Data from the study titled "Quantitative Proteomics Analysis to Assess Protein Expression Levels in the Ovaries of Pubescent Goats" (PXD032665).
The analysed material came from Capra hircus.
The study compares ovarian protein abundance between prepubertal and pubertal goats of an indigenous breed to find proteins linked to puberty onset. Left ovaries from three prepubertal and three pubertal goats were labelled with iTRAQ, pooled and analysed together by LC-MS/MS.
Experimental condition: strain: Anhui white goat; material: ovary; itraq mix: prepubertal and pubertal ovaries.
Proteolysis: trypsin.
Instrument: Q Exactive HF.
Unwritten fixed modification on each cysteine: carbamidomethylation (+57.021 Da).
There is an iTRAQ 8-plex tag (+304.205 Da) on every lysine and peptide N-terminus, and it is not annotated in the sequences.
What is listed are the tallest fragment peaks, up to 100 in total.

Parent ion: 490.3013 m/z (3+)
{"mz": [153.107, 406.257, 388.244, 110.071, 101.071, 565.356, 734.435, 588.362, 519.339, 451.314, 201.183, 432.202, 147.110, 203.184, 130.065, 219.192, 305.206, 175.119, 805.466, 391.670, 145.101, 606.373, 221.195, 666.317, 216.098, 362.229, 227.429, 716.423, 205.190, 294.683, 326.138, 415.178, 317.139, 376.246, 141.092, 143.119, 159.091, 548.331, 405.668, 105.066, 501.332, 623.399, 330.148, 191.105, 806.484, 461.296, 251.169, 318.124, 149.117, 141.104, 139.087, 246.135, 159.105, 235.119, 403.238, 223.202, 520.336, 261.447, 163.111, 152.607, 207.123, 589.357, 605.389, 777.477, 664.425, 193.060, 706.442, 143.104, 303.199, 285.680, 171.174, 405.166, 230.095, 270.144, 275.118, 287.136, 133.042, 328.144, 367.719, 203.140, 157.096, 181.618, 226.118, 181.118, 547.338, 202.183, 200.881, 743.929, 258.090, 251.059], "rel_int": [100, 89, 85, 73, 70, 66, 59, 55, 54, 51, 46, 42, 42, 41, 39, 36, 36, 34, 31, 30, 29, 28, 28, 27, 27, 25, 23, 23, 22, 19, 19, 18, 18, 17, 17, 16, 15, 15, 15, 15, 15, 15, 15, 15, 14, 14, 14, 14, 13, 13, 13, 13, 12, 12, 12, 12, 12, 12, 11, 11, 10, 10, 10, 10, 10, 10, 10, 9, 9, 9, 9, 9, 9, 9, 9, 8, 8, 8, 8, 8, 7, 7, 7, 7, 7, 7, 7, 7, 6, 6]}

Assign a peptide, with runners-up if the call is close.
TISQAVNK
Chance of being right: 0.99
Other possibilities: none

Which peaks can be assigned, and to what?
- y1, 451.314
- y2, 565.356
- y3, 664.425
- b1, 406.257
- b2, 519.339
- b3, 606.373
- b4, 734.435
- b5, 805.466
- y2-NH3, 548.331
- b2-H2O, 501.332
- b3-H2O, 588.362
- b4-H2O, 716.423
- Imm-Q, 101.071